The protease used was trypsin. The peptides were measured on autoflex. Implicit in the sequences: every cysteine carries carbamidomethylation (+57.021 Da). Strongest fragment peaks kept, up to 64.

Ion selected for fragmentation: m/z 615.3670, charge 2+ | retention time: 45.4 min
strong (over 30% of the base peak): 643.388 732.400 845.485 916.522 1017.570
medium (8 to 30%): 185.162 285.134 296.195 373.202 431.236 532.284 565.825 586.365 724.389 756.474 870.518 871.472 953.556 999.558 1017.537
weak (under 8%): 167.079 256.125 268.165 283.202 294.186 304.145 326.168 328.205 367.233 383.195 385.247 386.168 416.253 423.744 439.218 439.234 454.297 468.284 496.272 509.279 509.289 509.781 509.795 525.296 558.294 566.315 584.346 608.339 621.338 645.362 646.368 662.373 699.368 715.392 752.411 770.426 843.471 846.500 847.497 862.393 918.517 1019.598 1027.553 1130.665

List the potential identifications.
VITAISITHFK
Reliability: 99%

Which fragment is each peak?
1017.570 [y9], 732.400 [y6], 916.522 [y8], 845.485 [y7], 532.284 [y4], 565.825 [y10^2+], 999.558 [y9-H2O], 296.195 [b3-H2O], 431.236 [y3], 185.162 [a2], 285.134 [internal HF], 1130.665 [y10], 385.247 [b4], 294.186 [y2], 367.233 [b4-H2O], 645.362 [y5], 509.795 [y9^2+ M+1], 509.289 [y9^2+]

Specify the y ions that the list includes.
y2, y3, y4, y5, y6, y7, y8, y9 and y10.